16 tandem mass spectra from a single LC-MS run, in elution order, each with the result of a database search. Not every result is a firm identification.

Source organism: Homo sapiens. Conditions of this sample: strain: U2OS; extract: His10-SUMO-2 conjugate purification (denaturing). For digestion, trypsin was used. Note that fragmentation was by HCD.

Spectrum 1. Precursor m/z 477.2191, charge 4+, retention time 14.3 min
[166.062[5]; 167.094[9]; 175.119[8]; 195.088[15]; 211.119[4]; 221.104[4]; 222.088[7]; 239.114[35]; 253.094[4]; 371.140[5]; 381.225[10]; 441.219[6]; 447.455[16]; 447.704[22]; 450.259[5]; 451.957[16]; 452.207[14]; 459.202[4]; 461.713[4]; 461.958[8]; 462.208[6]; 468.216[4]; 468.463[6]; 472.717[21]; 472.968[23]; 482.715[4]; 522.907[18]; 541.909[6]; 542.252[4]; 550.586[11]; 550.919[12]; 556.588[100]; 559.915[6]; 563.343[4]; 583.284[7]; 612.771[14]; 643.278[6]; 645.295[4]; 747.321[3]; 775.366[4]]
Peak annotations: {"556.59": "y14^3", "239.11": "b2", "472.97": "parent-NH3^4", "472.72": "parent-H2O^4", "522.91": "y13^3", "451.96": "y15^4", "452.21": "y15^4 iso1", "612.77": "y10^2", "175.12": "y1", "211.12": "a2", "645.30": "y5-NH3", "221.10": "b2-H2O", "482.72": "y8^2"}
Best hit: THTGERPYAC[Carbamidomethyl]ANC[Carbamidomethyl]GRR
Probability correct: 90%
Error: -0.5 ppm
Stretches of unproven order: G4-R6, P7-Y8, A9-R15

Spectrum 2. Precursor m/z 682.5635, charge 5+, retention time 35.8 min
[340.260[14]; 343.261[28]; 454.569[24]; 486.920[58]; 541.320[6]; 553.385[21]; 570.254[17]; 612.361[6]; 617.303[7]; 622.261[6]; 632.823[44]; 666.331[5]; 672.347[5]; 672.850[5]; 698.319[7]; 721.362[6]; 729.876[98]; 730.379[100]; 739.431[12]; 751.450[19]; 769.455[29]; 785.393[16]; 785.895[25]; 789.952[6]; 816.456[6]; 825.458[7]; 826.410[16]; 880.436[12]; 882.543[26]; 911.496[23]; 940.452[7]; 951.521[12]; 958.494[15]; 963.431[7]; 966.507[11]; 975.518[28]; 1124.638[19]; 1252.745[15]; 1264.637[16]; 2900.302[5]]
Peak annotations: {"730.38": "y13^2 iso1", "729.88": "y13^2", "486.92": "y13^3", "632.82": "y11^2", "769.46": "b7", "975.52": "b18^2", "882.54": "b8", "785.90": "y14-NH3^2 iso1", "454.57": "y12^3", "911.50": "b17^2", "553.39": "b5", "751.45": "b7-H2O", "1124.64": "b10", "570.25": "int(PQTAGD)", "1264.64": "y11", "785.39": "y14-NH3^2", "1252.75": "b11", "880.44": "y24^3", "739.43": "b13^2", "951.52": "y8", "966.51": "b18-H2O^2", "825.46": "b15^2", "789.95": "b14^2", "721.36": "y13-NH3^2", "816.46": "b15-H2O^2", "541.32": "y4", "612.36": "y5", "672.85": "y12-H2O^2 iso1", "672.35": "y12-H2O^2"}
Best hit: VRALIESLNQKPQTAGDQPPPTDTTHATHRK via the M+1 peak
Probability correct: 90%
Stretches of unproven order: V1-I5, E6-S7, N9-Q10, P12-Q13, G16-D17, P21-D23, T24-H26, T28-K31

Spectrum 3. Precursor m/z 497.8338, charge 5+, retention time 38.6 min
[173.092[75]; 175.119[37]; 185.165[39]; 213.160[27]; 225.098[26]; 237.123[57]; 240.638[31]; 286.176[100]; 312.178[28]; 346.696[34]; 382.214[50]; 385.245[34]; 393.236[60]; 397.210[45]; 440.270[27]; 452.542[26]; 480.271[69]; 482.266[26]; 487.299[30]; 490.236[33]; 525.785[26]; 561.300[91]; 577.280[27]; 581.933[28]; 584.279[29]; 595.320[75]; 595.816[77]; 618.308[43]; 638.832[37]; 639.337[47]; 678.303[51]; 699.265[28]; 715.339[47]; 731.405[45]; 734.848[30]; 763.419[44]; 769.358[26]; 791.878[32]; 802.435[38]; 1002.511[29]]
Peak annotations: {"286.18": "b3", "173.09": "b2", "678.30": "y11^2", "385.25": "b4", "490.24": "y12^3", "791.88": "y13^2", "734.85": "y12^2", "584.28": "y5", "577.28": "y9^2", "452.54": "y11^3"}
Best hit: TALVAGDNC[Carbamidomethyl]NLSDRFHEHENGK via the M+1 peak
Probability correct: 90%
Stretches of unproven order: T1-A2, A5-C9, S12-D13, R14-E17, H18-K22

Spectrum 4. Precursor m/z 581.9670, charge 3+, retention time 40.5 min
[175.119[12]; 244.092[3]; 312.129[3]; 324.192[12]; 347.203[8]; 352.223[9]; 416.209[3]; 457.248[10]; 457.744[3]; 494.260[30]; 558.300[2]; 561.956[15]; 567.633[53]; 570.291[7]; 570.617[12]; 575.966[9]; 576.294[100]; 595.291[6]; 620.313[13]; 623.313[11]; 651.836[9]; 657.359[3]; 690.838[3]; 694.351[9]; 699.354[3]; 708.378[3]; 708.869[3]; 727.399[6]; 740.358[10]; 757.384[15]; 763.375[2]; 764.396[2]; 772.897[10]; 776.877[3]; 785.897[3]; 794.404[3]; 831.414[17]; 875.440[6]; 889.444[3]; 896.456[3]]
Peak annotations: {"576.29": "parent-NH3^3", "494.26": "y8^2", "831.41": "y7", "757.38": "b6", "175.12": "y1", "623.31": "y5", "457.25": "b7^2", "740.36": "b6-NH3", "772.90": "y13^2", "575.97": "parent-H2O^3", "651.84": "y11^2", "694.35": "y6", "347.20": "y3", "595.29": "y10^2", "708.38": "y12^2", "416.21": "y7^2", "312.13": "b2-NH3", "690.84": "b11-NH3^2", "699.35": "b11^2", "776.88": "b13-NH3^2", "896.46": "b7-NH3"}
Best hit: [Carbamyl]-REILSDRHAFETAR
Probability correct: 99%
Error: -1.2 ppm
Stretches of unproven order: S5-D6, F10-E11, T12-A13

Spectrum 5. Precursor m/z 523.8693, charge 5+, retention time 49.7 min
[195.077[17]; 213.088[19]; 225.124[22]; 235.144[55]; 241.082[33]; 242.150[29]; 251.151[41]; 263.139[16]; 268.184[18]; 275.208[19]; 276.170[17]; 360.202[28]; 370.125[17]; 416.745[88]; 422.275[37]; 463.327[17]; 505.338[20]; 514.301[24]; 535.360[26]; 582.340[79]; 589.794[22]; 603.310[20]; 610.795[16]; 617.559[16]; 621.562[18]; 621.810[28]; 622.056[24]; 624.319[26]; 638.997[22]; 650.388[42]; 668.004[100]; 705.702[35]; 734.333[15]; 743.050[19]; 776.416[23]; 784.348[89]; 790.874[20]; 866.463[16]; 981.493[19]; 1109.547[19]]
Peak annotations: {"668.00": "y17^3", "650.39": "y5", "422.28": "y3", "705.70": "y18^3", "242.15": "b2", "535.36": "y4", "225.12": "b2-NH3", "639.00": "y16^3", "275.21": "y2", "1109.55": "y9", "981.49": "y8", "268.18": "y4^2", "610.80": "y10-NH3^2", "866.46": "y7"}
Best hit: IQEELSALRAEHQQDSEDLFKK via the M+1 peak
Probability correct: 90%
Stretches of unproven order: I1-Q2, A7-Q13, S16-E17

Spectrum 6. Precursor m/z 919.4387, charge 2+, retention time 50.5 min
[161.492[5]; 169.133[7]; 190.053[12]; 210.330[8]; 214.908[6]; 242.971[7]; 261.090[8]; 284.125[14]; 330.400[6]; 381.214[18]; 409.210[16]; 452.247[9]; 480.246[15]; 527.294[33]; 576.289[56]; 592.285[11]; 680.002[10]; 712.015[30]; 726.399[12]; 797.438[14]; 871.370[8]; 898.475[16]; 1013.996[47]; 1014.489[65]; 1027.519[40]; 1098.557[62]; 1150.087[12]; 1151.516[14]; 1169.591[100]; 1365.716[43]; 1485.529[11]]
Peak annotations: {"1169.59": "y12", "1098.56": "y11", "1365.72": "y14", "1027.52": "y10", "527.29": "y5", "409.21": "int(PDPV)", "898.48": "y9", "480.25": "int(PDPVA)", "284.13": "int(APD)", "190.05": "b1", "261.09": "b2"}
Best hit: [Acetyl]-M[Oxidation]APDPVAAETAAQGPTPR
Probability correct: 99%
Error: -2.6 ppm
Stretches of unproven order: P3-D4, P5-V6, T10-Q13, G14-R18

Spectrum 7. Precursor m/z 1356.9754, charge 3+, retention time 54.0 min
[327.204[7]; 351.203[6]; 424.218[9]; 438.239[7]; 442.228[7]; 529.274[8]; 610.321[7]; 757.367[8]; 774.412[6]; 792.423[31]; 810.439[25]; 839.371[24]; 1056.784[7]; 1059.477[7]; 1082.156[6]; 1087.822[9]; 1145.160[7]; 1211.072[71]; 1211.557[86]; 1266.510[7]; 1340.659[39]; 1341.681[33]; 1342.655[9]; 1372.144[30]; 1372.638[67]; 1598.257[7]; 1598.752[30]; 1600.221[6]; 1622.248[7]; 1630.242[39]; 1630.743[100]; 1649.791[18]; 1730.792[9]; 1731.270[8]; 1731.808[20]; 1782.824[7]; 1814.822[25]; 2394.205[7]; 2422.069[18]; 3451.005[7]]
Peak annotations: {"1630.74": "y31^2 iso1", "1211.07": "y23^2", "1372.64": "y26^2 iso1", "1340.66": "y12", "1630.24": "y31^2", "792.42": "b9-H2O", "1372.14": "y26^2", "810.44": "b9", "424.22": "b5-H2O", "529.27": "y4", "757.37": "y6", "442.23": "b5", "1059.48": "y9", "610.32": "b7"}
Best hit: SGPISPASIPGSQM[Oxidation]PPQPPGSQSESSSHPALSQSPMPQER
Probability correct: 60%

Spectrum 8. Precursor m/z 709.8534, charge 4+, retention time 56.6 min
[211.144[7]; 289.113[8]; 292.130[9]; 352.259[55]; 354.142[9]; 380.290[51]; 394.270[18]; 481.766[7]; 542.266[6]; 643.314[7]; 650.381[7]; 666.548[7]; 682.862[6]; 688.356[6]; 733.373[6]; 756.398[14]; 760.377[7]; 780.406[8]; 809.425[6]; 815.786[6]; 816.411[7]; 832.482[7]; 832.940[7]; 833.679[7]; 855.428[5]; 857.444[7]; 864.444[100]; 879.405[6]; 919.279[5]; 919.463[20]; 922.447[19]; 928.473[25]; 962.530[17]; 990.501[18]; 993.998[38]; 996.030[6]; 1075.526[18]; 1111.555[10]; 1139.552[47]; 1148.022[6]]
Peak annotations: {"864.44": "y15^2", "1139.55": "y20^2", "994.00": "y17^2", "928.47": "y16^2", "919.46": "y7", "990.50": "y8", "1075.53": "y18^2", "756.40": "y6", "292.13": "int(GAY)", "289.11": "int(SSN)", "643.31": "y5", "542.27": "y4"}
Best hit: AVSSNVGAYMQPGARENIAYLTHTER via the M+1 peak
Probability correct: 90%
Stretches of unproven order: A1-V6, G7-A8, P12-I18, H23-R26

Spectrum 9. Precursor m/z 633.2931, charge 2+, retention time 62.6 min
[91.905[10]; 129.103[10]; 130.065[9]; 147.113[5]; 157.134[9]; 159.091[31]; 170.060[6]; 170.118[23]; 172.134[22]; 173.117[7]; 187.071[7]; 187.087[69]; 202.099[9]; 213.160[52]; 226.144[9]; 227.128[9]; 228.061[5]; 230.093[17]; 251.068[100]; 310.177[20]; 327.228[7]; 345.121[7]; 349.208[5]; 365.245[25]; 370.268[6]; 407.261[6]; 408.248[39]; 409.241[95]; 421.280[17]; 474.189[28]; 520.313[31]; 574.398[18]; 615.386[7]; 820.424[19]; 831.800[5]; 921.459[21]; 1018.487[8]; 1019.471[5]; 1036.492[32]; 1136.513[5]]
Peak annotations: {"1036.49": "y9", "159.09": "immonium W", "520.31": "y4", "921.46": "y8", "310.18": "y2", "820.42": "y7", "230.09": "b1", "129.10": "y1-H2O", "202.10": "a1", "1018.49": "y9-H2O", "345.12": "b2", "147.11": "y1", "1019.47": "y9-NH3"}
Best hit: [Carbamyl]-WDTGENPIYK
Probability correct: 99%
Error: -0.6 ppm
Stretches of unproven order: G4-N6, P7-I8

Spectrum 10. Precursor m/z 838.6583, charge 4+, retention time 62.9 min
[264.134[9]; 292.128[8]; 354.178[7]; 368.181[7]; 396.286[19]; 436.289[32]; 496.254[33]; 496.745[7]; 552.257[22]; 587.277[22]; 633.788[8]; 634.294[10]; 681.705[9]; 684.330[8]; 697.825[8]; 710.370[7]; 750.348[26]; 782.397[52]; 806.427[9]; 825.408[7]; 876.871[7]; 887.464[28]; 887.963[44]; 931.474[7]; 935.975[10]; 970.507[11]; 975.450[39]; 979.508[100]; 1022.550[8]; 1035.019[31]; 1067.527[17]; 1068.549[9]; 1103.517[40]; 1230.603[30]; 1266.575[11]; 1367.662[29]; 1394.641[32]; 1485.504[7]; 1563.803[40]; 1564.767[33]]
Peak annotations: {"979.51": "y17^2", "782.40": "y13^2", "887.96": "y15^2 iso1", "1563.80": "y13", "1103.52": "b9", "975.45": "b8", "496.25": "y4", "1394.64": "b11", "1035.02": "y18-NH3^2", "1230.60": "y10", "1367.66": "y11", "887.46": "y15^2", "750.35": "b6", "552.26": "b9^2", "587.28": "b5", "1067.53": "y9", "1266.58": "b10", "970.51": "y17-H2O^2", "634.29": "b10^2 iso1", "264.13": "int(QY-CO)", "633.79": "b10^2", "684.33": "y11^2", "697.83": "b11^2", "292.13": "int(QY)", "825.41": "y7", "354.18": "int(PQQ)"}
Best hit: AEETRYPQQYQPSPLPVHYELLTDGYTR
Probability correct: 90%
Error: -5.0 ppm
Stretches of unproven order: A1-R5, P7-Q8, P12-S13, P14-L15, P16-V17, E20-L21, L22-D24, G25-R28

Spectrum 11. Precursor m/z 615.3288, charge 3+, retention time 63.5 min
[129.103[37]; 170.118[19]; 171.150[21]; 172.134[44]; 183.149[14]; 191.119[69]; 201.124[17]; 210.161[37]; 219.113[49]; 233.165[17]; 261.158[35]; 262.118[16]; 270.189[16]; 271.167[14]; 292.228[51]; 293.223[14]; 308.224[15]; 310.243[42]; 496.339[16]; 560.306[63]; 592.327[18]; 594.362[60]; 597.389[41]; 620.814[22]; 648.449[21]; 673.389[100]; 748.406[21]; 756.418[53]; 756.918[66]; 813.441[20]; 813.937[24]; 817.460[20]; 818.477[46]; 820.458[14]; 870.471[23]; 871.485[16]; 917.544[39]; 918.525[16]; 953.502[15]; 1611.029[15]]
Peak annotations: {"673.39": "y6", "191.12": "a2", "756.92": "y14^2 iso1", "560.31": "y5", "756.42": "y14^2", "219.11": "b2", "129.10": "y1-H2O", "813.94": "y15^2 iso1", "813.44": "y15^2", "592.33": "y11-H2O^2"}
Best hit: AFNPGRDLNSVLADNLK
Probability correct: 90%
Error: +3.1 ppm
Stretches of unproven order: A1-F2, P4-V11, A13-K17

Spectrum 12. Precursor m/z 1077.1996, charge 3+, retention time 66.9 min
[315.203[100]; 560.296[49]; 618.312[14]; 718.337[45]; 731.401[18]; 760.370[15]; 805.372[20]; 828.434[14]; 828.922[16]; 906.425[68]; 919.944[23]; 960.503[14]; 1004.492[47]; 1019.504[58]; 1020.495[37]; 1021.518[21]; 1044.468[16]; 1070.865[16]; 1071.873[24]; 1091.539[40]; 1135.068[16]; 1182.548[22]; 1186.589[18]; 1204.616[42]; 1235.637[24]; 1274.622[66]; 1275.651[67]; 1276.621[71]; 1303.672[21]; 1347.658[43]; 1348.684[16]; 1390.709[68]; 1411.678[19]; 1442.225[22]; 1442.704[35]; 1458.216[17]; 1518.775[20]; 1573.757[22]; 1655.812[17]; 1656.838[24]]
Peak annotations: {"315.20": "y3", "1390.71": "y13", "1004.49": "y9", "1204.62": "y11", "1091.54": "y10", "919.94": "b17^2", "1573.76": "b15", "1303.67": "y12", "1518.78": "y14", "731.40": "y7", "1186.59": "y11-H2O", "1655.81": "y15", "1135.07": "y21^2", "1070.87": "parent-H2O^3", "760.37": "b7", "618.31": "y6", "828.43": "y15^2"}
Best hit: SSTFLSHSISNQANVHQSVISSWLSTDPAK via the M+1 peak
Probability correct: 75%

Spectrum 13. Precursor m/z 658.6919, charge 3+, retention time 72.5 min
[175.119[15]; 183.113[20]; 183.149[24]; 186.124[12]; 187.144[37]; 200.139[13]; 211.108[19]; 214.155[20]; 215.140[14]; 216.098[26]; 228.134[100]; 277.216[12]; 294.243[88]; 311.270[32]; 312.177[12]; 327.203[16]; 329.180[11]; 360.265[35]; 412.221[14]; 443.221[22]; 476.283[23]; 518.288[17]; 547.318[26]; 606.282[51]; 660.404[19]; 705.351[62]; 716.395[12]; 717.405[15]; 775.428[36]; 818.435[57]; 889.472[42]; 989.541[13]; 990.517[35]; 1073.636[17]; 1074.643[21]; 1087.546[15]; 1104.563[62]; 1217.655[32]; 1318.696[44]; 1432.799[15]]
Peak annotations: {"228.13": "b2", "1104.56": "y9", "705.35": "y5", "818.44": "y6", "606.28": "y4", "1318.70": "y11", "889.47": "y7", "187.14": "int(LT-CO)", "990.52": "y8", "1217.66": "y10", "216.10": "int(SQ)", "443.22": "y3", "211.11": "b2-NH3", "327.20": "b3", "175.12": "y1", "1087.55": "y9-NH3", "215.14": "int(LT)", "200.14": "a2", "716.40": "y12^2", "312.18": "y2", "329.18": "int(SQL)"}
Best hit: LNVSQLTINTAIVYMHR via the M+1 peak
Probability correct: 85%
Stretches of unproven order: L1-N2, S4-Q5

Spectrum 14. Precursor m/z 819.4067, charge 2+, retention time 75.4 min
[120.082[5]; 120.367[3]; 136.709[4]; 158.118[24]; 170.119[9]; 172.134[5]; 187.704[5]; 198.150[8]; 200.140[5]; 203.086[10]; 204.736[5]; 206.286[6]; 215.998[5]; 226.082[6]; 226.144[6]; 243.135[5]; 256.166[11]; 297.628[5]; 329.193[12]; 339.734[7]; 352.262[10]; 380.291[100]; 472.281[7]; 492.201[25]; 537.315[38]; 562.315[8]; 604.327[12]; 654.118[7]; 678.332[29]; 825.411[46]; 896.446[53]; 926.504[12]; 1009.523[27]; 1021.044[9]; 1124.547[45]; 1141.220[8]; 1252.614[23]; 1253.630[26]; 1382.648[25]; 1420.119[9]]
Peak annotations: {"896.45": "y7", "825.41": "y6", "1124.55": "y9", "678.33": "y5", "1009.52": "y8", "1252.61": "y10", "329.19": "y3", "256.17": "b3", "120.08": "immonium F"}
Best hit: AALEQDLAFWYGPR via the M+1 peak
Probability correct: 85%
Could also be: AALEQ[Deamidated]DLAFWYGPR [5%]
The 1 Da shift has two readings: isotope or deamidation.
Stretches of unproven order: A1-L3, W10-Y11, G12-R14

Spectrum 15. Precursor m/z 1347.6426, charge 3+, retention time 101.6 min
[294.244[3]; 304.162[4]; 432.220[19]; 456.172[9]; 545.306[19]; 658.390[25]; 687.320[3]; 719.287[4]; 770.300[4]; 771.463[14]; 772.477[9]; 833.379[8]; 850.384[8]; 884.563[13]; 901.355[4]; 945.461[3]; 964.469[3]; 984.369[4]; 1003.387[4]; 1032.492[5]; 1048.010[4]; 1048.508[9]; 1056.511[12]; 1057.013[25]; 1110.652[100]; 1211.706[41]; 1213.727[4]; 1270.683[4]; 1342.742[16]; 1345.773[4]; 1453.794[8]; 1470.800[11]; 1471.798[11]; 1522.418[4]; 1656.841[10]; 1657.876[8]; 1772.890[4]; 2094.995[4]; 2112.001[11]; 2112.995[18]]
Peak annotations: {"1110.65": "y9", "1211.71": "y10", "1057.01": "y18^2 iso1", "658.39": "y5", "545.31": "y4", "432.22": "y3", "1342.74": "y11", "884.56": "y7", "1056.51": "y18^2", "1471.80": "y12 iso1", "1470.80": "y12", "456.17": "int(PNED)", "850.38": "b7", "1032.49": "b9-H2O", "304.16": "y2", "2095.00": "y18-NH3", "719.29": "b6-H2O", "1048.01": "y18-NH3^2", "945.46": "b8-H2O"}
Best hit: LYDEESLLSLTMSQDGFPNEDGEQMTPELLLLQER
Probability correct: 90%
Error: +3.5 ppm
Stretches of unproven order: L1-L7, L8-F17, P18-E23, P27-E28, E34-R35

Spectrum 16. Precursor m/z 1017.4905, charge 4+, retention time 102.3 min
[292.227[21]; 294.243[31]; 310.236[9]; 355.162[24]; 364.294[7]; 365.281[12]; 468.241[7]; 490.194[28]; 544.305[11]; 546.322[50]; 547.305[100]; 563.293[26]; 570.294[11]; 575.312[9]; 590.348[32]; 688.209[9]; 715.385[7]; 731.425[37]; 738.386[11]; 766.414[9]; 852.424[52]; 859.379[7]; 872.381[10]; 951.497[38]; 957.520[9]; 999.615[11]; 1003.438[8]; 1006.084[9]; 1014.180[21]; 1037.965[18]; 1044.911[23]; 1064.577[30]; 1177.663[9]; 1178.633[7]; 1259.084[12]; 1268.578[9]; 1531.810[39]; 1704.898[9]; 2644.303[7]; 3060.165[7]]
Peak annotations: {"852.42": "y7", "1531.81": "y13", "951.50": "y8", "1064.58": "y9", "355.16": "int(EPQ)", "738.39": "y6", "766.41": "y13^2", "575.31": "y5", "1177.66": "y10", "1268.58": "b22^2", "859.38": "b7"}
Best hit: EHSGRYEC[Carbamidomethyl]Q[Deamidated]GLDLDTMISLLSEPQELLVNYVSDVR
Probability correct: 50%
Could also be: EHSGRYEC[Carbamidomethyl]QGLDLDTMISLLSEPQELLVNYVSDVR via the M+1 peak [10%]
The 1 Da shift has two readings: isotope or deamidation.